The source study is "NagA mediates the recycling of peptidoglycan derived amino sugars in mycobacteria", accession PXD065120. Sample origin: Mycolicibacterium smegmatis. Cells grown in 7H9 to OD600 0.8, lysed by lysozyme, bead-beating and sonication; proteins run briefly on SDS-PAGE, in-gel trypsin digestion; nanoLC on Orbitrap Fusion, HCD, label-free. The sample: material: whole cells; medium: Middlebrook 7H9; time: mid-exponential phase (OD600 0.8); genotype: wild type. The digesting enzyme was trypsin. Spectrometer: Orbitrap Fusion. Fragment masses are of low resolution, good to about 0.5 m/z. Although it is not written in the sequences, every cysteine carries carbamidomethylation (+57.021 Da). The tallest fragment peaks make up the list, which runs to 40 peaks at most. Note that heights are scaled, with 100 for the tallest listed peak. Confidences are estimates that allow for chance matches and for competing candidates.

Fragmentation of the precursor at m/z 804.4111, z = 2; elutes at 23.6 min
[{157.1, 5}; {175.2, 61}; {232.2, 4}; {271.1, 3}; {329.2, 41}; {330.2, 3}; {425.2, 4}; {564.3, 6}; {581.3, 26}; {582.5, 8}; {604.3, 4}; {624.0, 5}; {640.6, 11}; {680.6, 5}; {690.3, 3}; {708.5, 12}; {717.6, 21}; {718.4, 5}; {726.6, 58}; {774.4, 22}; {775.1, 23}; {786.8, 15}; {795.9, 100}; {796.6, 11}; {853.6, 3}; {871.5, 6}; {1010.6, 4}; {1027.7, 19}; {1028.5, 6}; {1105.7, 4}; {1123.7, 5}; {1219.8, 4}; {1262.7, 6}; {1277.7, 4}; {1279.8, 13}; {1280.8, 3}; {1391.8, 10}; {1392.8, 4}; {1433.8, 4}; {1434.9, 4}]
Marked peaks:
  175.2 y1
  1027.7 y8
  1279.8 y10
  640.6 y10²⁺
  726.6 y12²⁺
  329.2 b3
  581.3 b5
  1277.7 b11
  157.1 y1-H2O
  1262.7 y10-NH3
  1434.9 y12-NH3
  564.3 b5-NH3
  708.5 b12-H2O²⁺
  717.6 b12²⁺ or y12-H2O²⁺
  795.9 precursor-H2O²⁺
  582.5 b5 iso1
  1028.5 y8 iso1
  1280.8 y10 iso1
Best candidate: RGDHDVAFEHLRR (confident, 99%)
Modifications: none | Elemental formula: C68H106N26O20 | Monoisotopic mass: 1606.8077 Da | Precursor mass error: -0.0 ppm | Intensity explained: 73% | Bond coverage: 5 of 12 | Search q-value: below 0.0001 | Neutral mass: 1606.808 Da